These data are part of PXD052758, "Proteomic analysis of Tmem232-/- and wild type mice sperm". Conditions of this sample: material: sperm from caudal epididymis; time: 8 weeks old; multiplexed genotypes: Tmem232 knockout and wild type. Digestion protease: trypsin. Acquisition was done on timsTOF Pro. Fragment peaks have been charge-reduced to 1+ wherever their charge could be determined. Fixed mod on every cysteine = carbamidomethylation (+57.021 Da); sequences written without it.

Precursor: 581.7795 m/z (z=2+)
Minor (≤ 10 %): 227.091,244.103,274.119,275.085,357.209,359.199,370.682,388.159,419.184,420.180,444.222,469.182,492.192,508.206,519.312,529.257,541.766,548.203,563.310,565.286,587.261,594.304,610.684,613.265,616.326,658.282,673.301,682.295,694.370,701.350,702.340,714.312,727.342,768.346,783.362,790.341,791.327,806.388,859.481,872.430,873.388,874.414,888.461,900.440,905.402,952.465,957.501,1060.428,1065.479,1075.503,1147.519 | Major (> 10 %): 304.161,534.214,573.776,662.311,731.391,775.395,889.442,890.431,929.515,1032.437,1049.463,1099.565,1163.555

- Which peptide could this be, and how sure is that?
  ICNLKDDER [confident]

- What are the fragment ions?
  1049.46 -> y8, 889.44 -> y7, 304.16 -> y2, 662.31 -> y5, 775.40 -> y6, 1032.44 -> y8-NH3, 534.21 -> y4, 274.12 -> b2, 419.18 -> y3, 727.34 -> b6-NH3, 388.16 -> b3

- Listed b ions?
  b2 and b3.

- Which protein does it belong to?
  Thioredoxin reductase 1, cytoplasmic (Txnrd1, Q9JMH6), residues 540 to 548.

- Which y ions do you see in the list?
  y2, y3, y4, y5, y6, y7 and y8.